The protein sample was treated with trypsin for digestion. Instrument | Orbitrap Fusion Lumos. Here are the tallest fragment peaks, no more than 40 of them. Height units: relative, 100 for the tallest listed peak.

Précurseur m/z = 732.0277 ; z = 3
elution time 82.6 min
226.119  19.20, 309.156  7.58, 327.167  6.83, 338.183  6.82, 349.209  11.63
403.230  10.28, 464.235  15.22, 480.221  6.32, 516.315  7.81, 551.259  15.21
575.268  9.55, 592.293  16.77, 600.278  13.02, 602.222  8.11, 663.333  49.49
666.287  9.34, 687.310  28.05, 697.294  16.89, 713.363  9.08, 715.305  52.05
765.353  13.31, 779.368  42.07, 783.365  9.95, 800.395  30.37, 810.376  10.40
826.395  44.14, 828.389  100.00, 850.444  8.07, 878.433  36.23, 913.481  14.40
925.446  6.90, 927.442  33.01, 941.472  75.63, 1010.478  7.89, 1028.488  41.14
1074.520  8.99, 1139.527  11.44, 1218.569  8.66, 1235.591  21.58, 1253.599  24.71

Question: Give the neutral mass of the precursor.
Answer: Neutral mass = 3 × (m/z − 1.00728) = 2193.061 Da.

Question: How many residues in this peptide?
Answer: The peptide has 19 residues.

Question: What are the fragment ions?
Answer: y3 +TTK 349.21, y4 +D 464.24, y5 +Q 592.29, y6 +A 663.33, y7 +Y 826.40, y8 +T 927.44, y9 +T 1028.49, y11 +PQ 1253.60, b6 715.31, b7 +L 828.39, b8 +I 941.47, y5-NH3 575.27, y9-H2O 1010.48, y10-NH3 1139.53, y11-H2O 1235.59, b6-H2O 697.29, b7-H2O 810.38, a6 687.31, a7 800.40, a8 913.48, int PQ 226.12, int PQT-H2O 309.16, int PQT 327.17, int SHL 338.18

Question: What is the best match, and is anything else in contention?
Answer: LDDFSHLIPQTTYAQDTTK (confidence 99%)

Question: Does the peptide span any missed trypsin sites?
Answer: None.